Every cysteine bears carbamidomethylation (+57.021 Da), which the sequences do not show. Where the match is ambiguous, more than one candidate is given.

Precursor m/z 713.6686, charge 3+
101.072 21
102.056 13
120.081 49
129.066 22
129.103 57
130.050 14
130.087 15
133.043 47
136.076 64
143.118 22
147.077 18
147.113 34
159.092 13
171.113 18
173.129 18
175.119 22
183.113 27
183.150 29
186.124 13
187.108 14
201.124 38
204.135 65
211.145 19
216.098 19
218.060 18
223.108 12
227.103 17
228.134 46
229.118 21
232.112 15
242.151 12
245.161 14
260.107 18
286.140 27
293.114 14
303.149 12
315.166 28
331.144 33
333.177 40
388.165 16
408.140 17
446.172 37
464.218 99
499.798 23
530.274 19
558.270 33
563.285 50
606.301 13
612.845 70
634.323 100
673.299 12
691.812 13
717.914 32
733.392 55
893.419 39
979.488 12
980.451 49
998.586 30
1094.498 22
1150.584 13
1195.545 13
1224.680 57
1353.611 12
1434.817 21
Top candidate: GAVCGIDLGTTNSCVAVMEGK [confident]
Precursor mass error: +1.6 ppm; Share of listed intensity explained: 65%; Bonds covered: 17 of 20; From protein: Stress-70 protein, mitochondrial-like (LOC116296580, A0A6P8HYV7); Residues: 56-76; Order taken from the database: G1-A2, G5-I6, G9-T10
Peak identities: 147.113 = y1 +K, 204.135 = y2 +G, 333.177 = y3 +E, 464.218 = y4 +M, 563.285 = y5 +V, 634.323 = y6 +A, 733.392 = y7 +V, 893.419 = y8 +C, 980.451 = y9 +S, 1094.498 = y10 +N, 1195.545 = y11 +T, 1353.611 = y13 +GT, 129.066 = b2 +GA, 228.134 = b3 +V, 388.165 = b4 +C, 558.270 = b6 +GI, 673.299 = b7 +D, 129.103 = y1-H2O, 130.087 = y1-NH3, 186.124 = y2-H2O, 187.108 = y2-NH3, 315.166 = y3-H2O, 101.072 = a2, 530.274 = a6, 143.118 = internal AV-CO, 171.113 = internal AV, 201.124 = internal ID-CO, 216.098 = internal TN, 218.060 = internal CG, 229.118 = internal ID, 232.112 = internal VC-CO, 260.107 = internal VC, 286.140 = internal GID, 331.144 = internal AVC, 446.172 = internal CGID, 102.056 = imm. E, 133.043 = imm. C(cam)

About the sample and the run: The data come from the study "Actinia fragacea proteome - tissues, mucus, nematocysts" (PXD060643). The biological material was derived from Actinia fragacea. Recorded for this sample: extract: SDT buffer protein extract, trypsin digest. Protease for the digest: trypsin. The spectra come from Q Exactive HF, and fragmentation was by HCD.